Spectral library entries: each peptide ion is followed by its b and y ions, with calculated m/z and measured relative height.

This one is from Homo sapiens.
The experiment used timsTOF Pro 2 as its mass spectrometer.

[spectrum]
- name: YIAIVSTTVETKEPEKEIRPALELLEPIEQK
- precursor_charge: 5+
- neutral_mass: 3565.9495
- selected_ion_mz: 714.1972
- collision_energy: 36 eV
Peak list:
277.155  61 [b2] | 348.192  100 [b3] | 372.200  48 [y6++] | 404.214  38 [y3] | 461.276  34 [b4] | 560.344  41 [b5] | 614.351  56 [y5] | 647.376  30 [b6] |
718.388  68 [b13++] | 743.393  58 [y6] | 824.985  13 [y14++] | 849.472  32 [b8] | 856.477  45 [y7] | 889.507  37 [y15++] | 953.554  52 [y16++] | 960.004  37 [b17++] |
969.562  51 [y8] | 1018.075  32 [y17++] | 1066.602  36 [y18++] | 1098.604  45 [y9] | 1131.123  41 [y19++] | 1195.171  62 [y20++] | 1211.688  34 [y10] | 1245.694  44 [y21++] |
1310.216  71 [y22++] | 1435.768  45 [b13]

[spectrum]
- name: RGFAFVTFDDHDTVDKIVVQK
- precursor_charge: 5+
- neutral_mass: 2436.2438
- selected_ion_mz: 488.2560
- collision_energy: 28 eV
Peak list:
275.171  43 [y2] | 361.198  33 [b3] | 374.240  46 [y3] | 432.235  55 [b4] | 473.308  38 [y4] | 579.304  100 [b5] | 586.392  34 [y5] | 641.362  36 [y11++] |
714.487  26 [y6] | 756.389  15 [y13++] | 829.514  15 [y7] | 829.923  60 [y14++] | 880.447  40 [y15++] | 928.583  27 [y8] | 1029.630  32 [y9]

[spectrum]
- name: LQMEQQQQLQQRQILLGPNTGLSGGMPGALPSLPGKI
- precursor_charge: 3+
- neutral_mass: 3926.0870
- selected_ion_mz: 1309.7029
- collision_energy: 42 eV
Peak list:
414.271  100 [y4] | 711.440  45 [y7] | 824.524  96 [y8] | 890.960  80 [b14++] | 1004.044  76 [b16++] | 1014.467  71 [b8] | 1032.555  37 [b17++] | 1049.635  49 [y11] |
1127.551  70 [b9] | 1273.679  56 [b22++] | 1317.195  38 [b23++] | 1439.737  88 [b26++]

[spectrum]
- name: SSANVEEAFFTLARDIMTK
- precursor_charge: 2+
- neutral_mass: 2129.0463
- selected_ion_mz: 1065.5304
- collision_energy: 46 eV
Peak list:
492.285  83 [y4] | 607.312  98 [y5] | 717.305  100 [b7] | 788.342  78 [b8] | 935.411  61 [b9] | 947.534  38 [y8] | 1048.582  67 [y9] | 1082.479  78 [b10] |
1195.650  57 [y10] | 1342.719  11 [y11]

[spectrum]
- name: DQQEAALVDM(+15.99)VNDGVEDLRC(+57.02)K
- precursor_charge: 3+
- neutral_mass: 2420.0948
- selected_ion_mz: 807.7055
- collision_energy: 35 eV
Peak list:
244.093  48 [b2] | 307.143  40 [y2] | 372.151  46 [b3] | 463.245  18 [y3] | 488.748  42 [y8++] | 501.194  100 [b4] | 546.261  41 [y9++] | 572.231  38 [b5] |
576.329  23 [y4] | 603.283  43 [y10++] | 643.268  28 [b6] | 652.817  54 [y11++] | 726.334  38 [y12++] | 756.352  42 [b7] | 783.848  62 [y13++] | 820.398  33 [y6] |
833.382  65 [y14++] | 855.421  30 [b8] | 889.924  40 [y15++] | 925.443  73 [y16++] | 960.961  45 [y17++] | 970.448  11 [b9] | 976.488  24 [y8] | 1025.483  69 [y18++] |
1089.512  96 [y19++] | 1091.515  23 [y9] | 1205.558  25 [y10] | 1451.662  23 [y12] | 1566.689  3 [y13]

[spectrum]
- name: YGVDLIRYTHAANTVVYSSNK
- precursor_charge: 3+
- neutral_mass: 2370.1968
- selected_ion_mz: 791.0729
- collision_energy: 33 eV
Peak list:
348.188  87 [y3] | 435.187  45 [b4] | 435.220  48 [y4] | 598.283  62 [y5] | 609.817  45 [b10++] | 645.336  78 [b11++] | 645.826  96 [y12++] | 680.854  90 [b12++] |
697.352  58 [y6] | 737.875  46 [b13++] | 788.399  55 [b14++] | 796.420  28 [y7] | 817.457  44 [b7] | 887.468  82 [b16++] | 897.468  56 [y8] | 912.474  61 [y16++] |
969.016  74 [y17++] | 1011.511  45 [y9] | 1012.515  46 [b18++] | 1026.529  46 [y18++] | 1081.568  100 [b9] | 1082.548  45 [y10] | 1104.574  48 [y20++] | 1153.585  39 [y11] |
1290.644  17 [y12]

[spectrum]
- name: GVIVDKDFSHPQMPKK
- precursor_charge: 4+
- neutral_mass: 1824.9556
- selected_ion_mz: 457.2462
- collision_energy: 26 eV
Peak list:
275.208  100 [y2] | 364.710  27 [y6++] | 369.250  27 [b4] | 372.261  33 [y3] | 481.253  53 [b9++] | 503.301  22 [y4] | 550.289  43 [y9++] | 607.803  21 [y10++] |
612.372  13 [b6] | 631.360  28 [y5] | 671.850  24 [y11++] | 728.412  41 [y6] | 729.364  27 [y12++] | 778.898  34 [y13++] | 840.432  20 [b15++] | 865.471  7 [y7] |
874.467  28 [b8] | 952.503  32 [y8] | 961.499  43 [b9] | 1098.558  39 [b10] | 1214.599  17 [y10]

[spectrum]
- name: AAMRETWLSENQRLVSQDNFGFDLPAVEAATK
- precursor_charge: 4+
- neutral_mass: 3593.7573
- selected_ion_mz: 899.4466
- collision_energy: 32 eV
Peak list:
319.198  18 [y3] | 390.235  24 [y4] | 393.721  17 [y8++] | 450.263  20 [y9++] | 519.277  9 [y5] | 581.311  4 [y11++] | 609.822  17 [y12++] | 618.346  12 [y6] |
660.313  13 [b6] | 683.356  18 [y13++] | 689.383  18 [y7] | 740.378  24 [y14++] | 786.436  100 [y8] | 787.381  7 [b13++] | 797.891  24 [y15++] | 843.923  21 [b14++] |
846.393  23 [b7] | 893.457  24 [b15++] | 899.520  28 [y9] | 905.436  33 [y17++] | 936.973  11 [b16++] | 1001.002  9 [b17++] | 1014.547  32 [y10] | 1046.509  11 [b9] |
1058.516  10 [b18++] | 1115.537  50 [b19++] | 1161.615  8 [y11] | 1175.551  10 [b10] | 1189.071  14 [b20++] | 1217.582  14 [b21++] | 1218.636  18 [y12] | 1291.116  11 [b22++] |
1348.630  17 [b23++] | 1365.705  8 [y13] | 1405.172  11 [b24++]

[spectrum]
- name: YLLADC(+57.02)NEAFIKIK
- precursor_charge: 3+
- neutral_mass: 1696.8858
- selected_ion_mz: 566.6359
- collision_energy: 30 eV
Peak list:
277.155  61 [b2] | 388.292  100 [y3] | 390.239  41 [b3] | 561.802  98 [y9++] | 619.316  53 [y10++] | 648.444  25 [y5] | 654.834  77 [y11++] | 711.376  73 [y12++] |
719.481  29 [y6] | 767.919  41 [y13++] | 848.524  43 [y7] | 850.376  34 [b7] | 962.567  59 [y8] | 979.419  36 [b8] | 1050.456  47 [b9] | 1197.525  25 [b10] |
1237.625  26 [y10] | 1308.662  51 [y11]

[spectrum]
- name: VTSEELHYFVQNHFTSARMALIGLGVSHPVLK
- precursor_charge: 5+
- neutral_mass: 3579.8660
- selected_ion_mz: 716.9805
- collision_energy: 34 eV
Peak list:
260.197  40 [y2] | 340.708  81 [y6++] | 417.198  37 [b4] | 418.753  42 [y8++] | 456.318  92 [y4] | 475.295  60 [y9++] | 503.806  100 [y10++] | 546.241  45 [b5] |
553.761  68 [b9++] | 593.377  54 [y5] | 659.325  33 [b6] | 680.409  98 [y6] | 717.929  38 [y14++] | 779.477  40 [y7] | 792.876  50 [b13++] | 796.384  5 [b7] |
836.499  100 [y8] | 866.410  41 [b14++] | 875.014  58 [y17++] | 925.538  72 [y18++] | 959.447  38 [b8] | 960.450  39 [b16++] | 999.072  49 [y19++] | 1006.604  37 [y10] |
1106.515  17 [b9] | 1124.623  59 [y21++] | 1188.652  45 [y22++] | 1205.584  19 [b10] | 1447.685  21 [b12]

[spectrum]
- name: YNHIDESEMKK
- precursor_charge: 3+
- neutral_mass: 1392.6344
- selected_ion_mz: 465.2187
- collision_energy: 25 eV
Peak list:
275.208  39 [y2] | 311.665  60 [y5++] | 322.145  61 [b5++] | 386.667  38 [b6++] | 406.248  42 [y3] | 415.172  52 [b3] | 433.700  58 [y7++] | 490.242  63 [y8++] |
528.257  43 [b4] | 535.291  100 [y4] | 558.771  71 [y9++] | 615.793  95 [y10++] | 622.323  59 [y5] | 643.283  54 [b5] | 751.365  38 [y6] | 772.326  50 [b6] |
859.358  25 [b7] | 866.392  35 [y7] | 979.477  33 [y8] | 988.401  13 [b8] | 1119.441  24 [b9]

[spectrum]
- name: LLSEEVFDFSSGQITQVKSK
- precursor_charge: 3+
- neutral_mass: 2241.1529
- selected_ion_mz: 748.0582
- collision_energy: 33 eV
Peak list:
227.175  25 [b2] | 314.207  21 [b3] | 362.240  19 [y3] | 402.253  13 [y7++] | 443.250  12 [b4] | 466.282  30 [y8++] | 572.293  24 [b5] | 655.359  6 [y12++] |
671.361  14 [b6] | 690.414  17 [y6] | 712.873  20 [y13++] | 786.407  27 [y14++] | 803.499  17 [y7] | 835.941  28 [y15++] | 900.462  23 [y16++] | 931.557  12 [y8] |
964.984  26 [y17++] | 988.579  15 [y9] | 1008.500  100 [y18++] | 1048.531  26 [b19++] | 1065.042  36 [y19++] | 1075.611  7 [y10] | 1080.525  19 [b9] | 1424.738  9 [y13] |
1571.806  5 [y14]

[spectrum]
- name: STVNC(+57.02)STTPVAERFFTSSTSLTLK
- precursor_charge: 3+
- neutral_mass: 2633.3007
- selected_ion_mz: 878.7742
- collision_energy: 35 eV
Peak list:
402.198  89 [b4] | 562.229  73 [b5] | 649.261  69 [b6] | 694.383  77 [y12++] | 702.333  74 [b13++] | 750.309  21 [b7] | 758.904  72 [y13++] | 794.422  37 [y14++] |
836.472  39 [y8] | 849.401  35 [b15++] | 851.356  78 [b8] | 892.483  83 [y16++] | 937.520  48 [y9] | 943.007  89 [y17++] | 993.531  79 [y18++] | 1037.047  57 [y19++] |
1047.478  42 [b10] | 1084.589  50 [y10] | 1117.062  100 [y20++] | 1118.515  81 [b11] | 1174.084  92 [y21++] | 1223.618  30 [y22++] | 1247.557  28 [b12]

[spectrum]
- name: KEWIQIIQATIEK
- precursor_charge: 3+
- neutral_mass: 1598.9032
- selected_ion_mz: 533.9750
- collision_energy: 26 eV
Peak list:
343.187  12 [b5++] | 389.239  61 [y3] | 399.729  46 [b6++] | 401.737  46 [y7++] | 456.271  100 [b7++] | 490.287  54 [y4] | 557.308  45 [b4] | 561.324  71 [y5] |
685.367  57 [b5] | 689.383  94 [y6] | 798.451  84 [b6] | 802.467  56 [y7] | 915.551  60 [y8]